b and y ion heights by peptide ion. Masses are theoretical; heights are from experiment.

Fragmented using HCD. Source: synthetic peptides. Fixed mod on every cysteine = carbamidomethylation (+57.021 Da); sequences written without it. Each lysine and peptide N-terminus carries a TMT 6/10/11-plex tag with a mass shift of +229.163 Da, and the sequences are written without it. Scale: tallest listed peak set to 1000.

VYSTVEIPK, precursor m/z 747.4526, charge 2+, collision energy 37
```
329.239	370 <b1>
376.276	200 <y1>
473.328	1000 <y2>
492.302	150 <b2>
579.334	90 <b3>
586.413	120 <y3>
680.382	130 <b4>
715.455	350 <y4>
779.450	130 <b5>
814.524	50 <y5>
908.493	350 <b6>
915.571	50 <y6>
1002.603	80 <y7>
1021.577	200 <b7>
1165.667	80 <y8>
```

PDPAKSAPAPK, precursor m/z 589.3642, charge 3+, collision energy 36
```
376.276	80 <y1>
442.250	740 <b2>
473.328	360 <y2>
484.302	90 <b5^2+>
527.818	110 <b6^2+>
544.366	40 <y3>
563.337	370 <b7^2+>
578.876	40 <y7^2+>
611.863	20 <b8^2+>
614.395	20 <y8^2+>
641.418	290 <y4>
647.382	100 <b9^2+>
662.921	1000 <y9^2+>
712.456	50 <y5>
720.435	30 <y10^2+>
799.488	50 <y6>
1125.667	20 <b7>
```

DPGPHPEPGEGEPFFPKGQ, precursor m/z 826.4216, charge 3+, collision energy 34
```
147.076	10 <y1>
329.708	60 <y4^2+>
345.197	1000 <b1>
367.195	310 <b5^2+>
403.242	50 <y5^2+>
415.722	40 <b6^2+>
442.250	20 <b2>
480.243	210 <b7^2+>
499.271	370 <b3>
525.303	50 <y7^2+>
528.769	10 <b8^2+>
557.280	20 <b9^2+>
561.356	50 <y3>
596.324	80 <b4>
621.801	30 <b10^2+>
650.312	20 <b11^2+>
658.409	610 <y4>
714.833	60 <b12^2+>
733.383	260 <b5>
759.893	40 <y12^2+>
763.360	20 <b13^2+>
805.477	120 <y5>
952.545	30 <y6>
959.478	60 <b7>
1049.598	170 <y7>
1067.034	10 <y18^2+>
1235.662	20 <y9>
1518.779	20 <y12>
```